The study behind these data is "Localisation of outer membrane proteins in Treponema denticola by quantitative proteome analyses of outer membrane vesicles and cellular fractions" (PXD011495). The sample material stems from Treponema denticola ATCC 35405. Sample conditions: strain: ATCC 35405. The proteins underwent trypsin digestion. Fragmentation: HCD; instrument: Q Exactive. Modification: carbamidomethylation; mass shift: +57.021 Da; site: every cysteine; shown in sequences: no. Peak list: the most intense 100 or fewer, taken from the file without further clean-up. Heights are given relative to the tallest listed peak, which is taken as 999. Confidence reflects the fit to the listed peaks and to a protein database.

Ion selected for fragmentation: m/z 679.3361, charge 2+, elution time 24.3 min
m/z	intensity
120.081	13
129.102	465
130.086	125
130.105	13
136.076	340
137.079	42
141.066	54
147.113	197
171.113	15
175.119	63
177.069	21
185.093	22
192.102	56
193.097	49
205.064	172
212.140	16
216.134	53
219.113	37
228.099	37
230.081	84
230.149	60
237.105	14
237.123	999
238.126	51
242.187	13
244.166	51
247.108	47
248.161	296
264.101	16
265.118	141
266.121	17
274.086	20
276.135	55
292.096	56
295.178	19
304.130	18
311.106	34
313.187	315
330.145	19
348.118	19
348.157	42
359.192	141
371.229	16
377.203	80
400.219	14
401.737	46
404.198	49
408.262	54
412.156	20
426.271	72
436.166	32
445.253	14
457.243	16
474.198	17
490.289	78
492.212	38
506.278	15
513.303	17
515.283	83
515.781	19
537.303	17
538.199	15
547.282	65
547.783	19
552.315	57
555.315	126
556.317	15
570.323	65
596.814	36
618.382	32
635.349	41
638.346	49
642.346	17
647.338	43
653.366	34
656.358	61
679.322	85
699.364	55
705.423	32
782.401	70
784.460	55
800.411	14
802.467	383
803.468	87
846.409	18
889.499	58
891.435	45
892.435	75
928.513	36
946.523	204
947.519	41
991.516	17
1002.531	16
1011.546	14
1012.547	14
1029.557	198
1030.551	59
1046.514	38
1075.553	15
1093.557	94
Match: TYM[Oxidation]GSPSKIETK
Est. probability: 99%
Other contenders: none found
PTMs: oxidation on M3
Theoretical neutral mass: 1356.6595 Da
Error: -1.4 ppm
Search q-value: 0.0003
Source protein: OmpA family protein (TDE_2028, Q73L37)
Precursor neutral mass: 1356.658 Da
Peaks accounted for: 147.113 [y1], 248.161 [y2], 377.203 [y3], 490.289 [y4], 618.382 [y5], 802.467 [y7], 401.737 [y7²⁺], 889.499 [y8], 445.253 [y8²⁺], 946.523 [y9], 1093.557 [y10], 547.282 [y10²⁺], 265.118 [b2], 412.156 [b3], 129.102 [y1-H2O], 130.086 [y1-NH3], 230.149 [y2-H2O], 359.192 [y3-H2O], 784.460 [y7-H2O], 928.513 [y9-H2O], 1029.557 [y10-CH4SO], 1075.553 [y10-H2O], 515.283 [y10-CH4SO²⁺], 247.108 [b2-H2O], 348.157 [b3-CH4SO], 492.212 [b5-CH4SO], 538.199 [b5-H2O], 1046.514 [b10-CH4SO], 237.123 [a2], 647.338 [precursor-CH4SO²⁺], 177.069 [internal M[Oxidation]G-CO], 185.093 [internal SP], 205.064 [internal M[Oxidation]G], 216.134 [internal SK], 242.187 [internal KI], 274.086 [internal M[Oxidation]GS-H2O], 292.096 [internal M[Oxidation]GS], 295.178 [internal PSK-H2O], 311.106 [internal YM[Oxidation]], 313.187 [internal PSK], 371.229 [internal KIE], 400.219 [internal SPSK], 426.271 [internal PSKI], 555.315 [internal PSKIE], 656.358 [internal PSKIET], 136.076 [imm Y], 130.105 [y1-H2O isotope], 137.079 [imm Y isotope], 238.126 [a2 isotope], 266.121 [b2 isotope], 515.781 [y10-CH4SO²⁺ isotope], 547.783 [y10²⁺ isotope], 556.317 [internal PSKIE isotope], 803.468 [y7 isotope], 947.519 [y9 isotope], 1030.551 [y10-CH4SO isotope]